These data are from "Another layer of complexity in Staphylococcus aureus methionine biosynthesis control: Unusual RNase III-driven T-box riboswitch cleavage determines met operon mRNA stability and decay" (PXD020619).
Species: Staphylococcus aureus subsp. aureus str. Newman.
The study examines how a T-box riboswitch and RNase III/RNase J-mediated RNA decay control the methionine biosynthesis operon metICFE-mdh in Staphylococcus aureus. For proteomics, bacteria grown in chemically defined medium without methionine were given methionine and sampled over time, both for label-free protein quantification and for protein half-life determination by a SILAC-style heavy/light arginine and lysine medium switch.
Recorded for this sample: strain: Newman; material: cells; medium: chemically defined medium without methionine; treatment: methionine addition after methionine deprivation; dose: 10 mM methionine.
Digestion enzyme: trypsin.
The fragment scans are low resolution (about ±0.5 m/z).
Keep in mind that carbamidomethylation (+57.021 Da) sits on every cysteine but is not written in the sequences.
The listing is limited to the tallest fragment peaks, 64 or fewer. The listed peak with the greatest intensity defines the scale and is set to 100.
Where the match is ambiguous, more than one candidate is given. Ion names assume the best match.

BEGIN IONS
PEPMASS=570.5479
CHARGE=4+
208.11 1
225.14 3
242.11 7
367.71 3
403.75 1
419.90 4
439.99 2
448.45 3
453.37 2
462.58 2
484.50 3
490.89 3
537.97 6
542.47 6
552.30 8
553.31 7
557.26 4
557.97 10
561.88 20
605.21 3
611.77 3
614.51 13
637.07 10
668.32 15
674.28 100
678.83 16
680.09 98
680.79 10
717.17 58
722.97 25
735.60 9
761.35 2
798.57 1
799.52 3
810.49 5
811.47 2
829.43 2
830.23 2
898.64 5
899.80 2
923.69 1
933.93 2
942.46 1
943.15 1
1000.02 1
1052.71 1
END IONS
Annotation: b2-NH3 at 225.14; b2 at 242.11; y7++ at 419.90; y4 at 453.37; y8++ at 484.50; y9++ at 557.97; y10++ at 614.51; y16+++ at 637.07; y17-H2O+++ at 674.28; y11++ at 678.83; y17+++ at 680.09; y18+++ at 722.97; y12++ at 735.60; b7 at 810.49; b7 isotope at 811.47; y14++ at 829.43
ID: LQEDK[Label:13C(6)15N(2)]GMIELFEHTFGLQK[Label:13C(6)15N(2)]
Estimated probability: 99%
Modifications: a heavy SILAC label on K5 and a heavy SILAC label on K19 | Monoisotopic mass: 2278.1639 Da | Mass error: -0.6 ppm | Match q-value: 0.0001 | Precursor neutral mass: 2278.162 Da | Order taken from the database: D4-K5, G6-M7, H13-F15, G16-K19